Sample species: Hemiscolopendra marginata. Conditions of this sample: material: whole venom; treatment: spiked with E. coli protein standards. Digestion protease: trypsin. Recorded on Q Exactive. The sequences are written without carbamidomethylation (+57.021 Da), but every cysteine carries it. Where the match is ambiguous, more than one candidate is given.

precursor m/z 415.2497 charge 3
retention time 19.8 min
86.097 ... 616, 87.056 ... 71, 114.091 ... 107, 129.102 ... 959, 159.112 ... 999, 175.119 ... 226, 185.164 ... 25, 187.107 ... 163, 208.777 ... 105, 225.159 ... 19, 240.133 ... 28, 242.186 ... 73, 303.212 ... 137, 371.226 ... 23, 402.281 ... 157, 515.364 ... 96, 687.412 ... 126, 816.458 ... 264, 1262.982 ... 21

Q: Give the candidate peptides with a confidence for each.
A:
- SVLKEGDIVKR (almost certain)

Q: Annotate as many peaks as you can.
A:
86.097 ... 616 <imm L/I>, 87.056 ... 71 <unassigned>, 114.091 ... 107 <unassigned>, 129.102 ... 959 <unassigned>, 159.112 ... 999 <a2>, 175.119 ... 226 <y1>, 185.164 ... 25 <unassigned>, 187.107 ... 163 <b2>, 208.777 ... 105 <unassigned>, 225.159 ... 19 <unassigned>, 240.133 ... 28 <unassigned>, 242.186 ... 73 <internal LK>, 303.212 ... 137 <y2>, 371.226 ... 23 <internal LKE>, 402.281 ... 157 <y3>, 515.364 ... 96 <y4>, 687.412 ... 126 <y6>, 816.458 ... 264 <y7>, 1262.982 ... 21 <unassigned>

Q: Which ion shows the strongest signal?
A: It is a2 at m/z 159.112: the first 2 residues (SV), charge 1+, minus CO.